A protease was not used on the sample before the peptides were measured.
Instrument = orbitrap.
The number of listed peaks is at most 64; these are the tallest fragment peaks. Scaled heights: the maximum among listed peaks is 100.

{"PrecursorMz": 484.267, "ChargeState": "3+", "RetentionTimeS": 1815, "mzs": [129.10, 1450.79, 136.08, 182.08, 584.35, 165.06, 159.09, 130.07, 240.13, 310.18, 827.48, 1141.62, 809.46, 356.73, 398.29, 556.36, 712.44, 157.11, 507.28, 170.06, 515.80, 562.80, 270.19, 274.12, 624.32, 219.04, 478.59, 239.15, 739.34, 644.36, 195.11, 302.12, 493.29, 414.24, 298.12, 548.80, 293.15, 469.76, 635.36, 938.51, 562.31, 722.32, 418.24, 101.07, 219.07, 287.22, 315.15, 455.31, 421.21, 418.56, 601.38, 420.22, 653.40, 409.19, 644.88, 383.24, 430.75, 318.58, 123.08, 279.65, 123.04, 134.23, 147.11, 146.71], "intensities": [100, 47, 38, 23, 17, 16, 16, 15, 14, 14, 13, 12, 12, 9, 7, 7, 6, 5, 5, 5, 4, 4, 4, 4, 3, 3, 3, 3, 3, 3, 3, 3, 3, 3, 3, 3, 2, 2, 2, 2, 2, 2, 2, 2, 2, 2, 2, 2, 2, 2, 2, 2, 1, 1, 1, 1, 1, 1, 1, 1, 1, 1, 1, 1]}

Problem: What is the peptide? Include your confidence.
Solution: RIKGEKDWQKY
ID confidence: high

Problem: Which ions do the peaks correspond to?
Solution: 1450.79 is parent, 136.08 is immonium Y, 182.08 is y1, 584.35 is b5, 159.09 is immonium W, 310.18 is y2, 827.48 is b7, 1141.62 is b9, 809.46 is b7-18, 356.73 is b6^2+, 398.29 is b3, 556.36 is a5, 712.44 is b6, 507.28 is b8^2+, 562.80 is b9-17^2+, 270.19 is b2, 274.12 is internal DW-28, 624.32 is y4, 478.59 is parent-17^3+, 739.34 is y5, 302.12 is internal DW, 414.24 is b7^2+, 293.15 is y2-17, 635.36 is b10^2+, 562.31 is b9-18^2+, 722.32 is y5-17, 101.07 is immonium Q, 315.15 is internal WQ, 455.31 is b4, 421.21 is y3-17

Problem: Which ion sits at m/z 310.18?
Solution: mz=310.18; ion=y2; description=the last 2 residues (KY), charge 1+

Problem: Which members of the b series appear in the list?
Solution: b2, b3, b4, b5, b6, b7, b8, b9 and b10.

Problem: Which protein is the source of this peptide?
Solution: DNA topoisomerase 1 (TOP1, P11387), residues 434 to 444.